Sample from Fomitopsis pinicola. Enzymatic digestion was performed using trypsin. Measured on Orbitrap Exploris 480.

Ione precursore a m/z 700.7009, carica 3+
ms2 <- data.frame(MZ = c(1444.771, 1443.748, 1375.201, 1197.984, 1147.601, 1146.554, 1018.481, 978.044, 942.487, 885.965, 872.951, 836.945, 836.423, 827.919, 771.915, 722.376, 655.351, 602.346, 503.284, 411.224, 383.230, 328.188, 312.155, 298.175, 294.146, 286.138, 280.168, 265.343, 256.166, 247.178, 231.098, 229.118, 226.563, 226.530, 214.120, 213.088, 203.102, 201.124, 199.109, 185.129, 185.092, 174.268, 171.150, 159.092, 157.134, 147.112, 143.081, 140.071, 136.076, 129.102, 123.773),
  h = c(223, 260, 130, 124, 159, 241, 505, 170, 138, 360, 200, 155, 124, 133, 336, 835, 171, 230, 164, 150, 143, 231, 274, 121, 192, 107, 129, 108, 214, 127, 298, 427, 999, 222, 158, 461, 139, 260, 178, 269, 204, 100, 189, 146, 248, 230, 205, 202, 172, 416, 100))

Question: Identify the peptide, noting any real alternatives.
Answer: ETVVEVPTVKWDDVGGLEK, probability 99%

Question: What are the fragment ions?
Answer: y13(2+) at 722.376; y9 at 1018.481; b2-H2O at 213.088; y1-H2O at 129.102; y16(2+) at 885.965; y14(2+) at 771.915; b2 at 231.098; b3-H2O at 312.155; y13 at 1443.748; internal VVE at 328.188; y6 at 602.346; y1 at 147.112; y5 at 503.284; internal VGG at 214.120; b4-H2O at 411.224; immonium W at 159.092; a2 at 203.102; b15(2+) at 827.919; internal VPT-H2O at 280.168; y15(2+) at 836.423; internal VPT at 298.175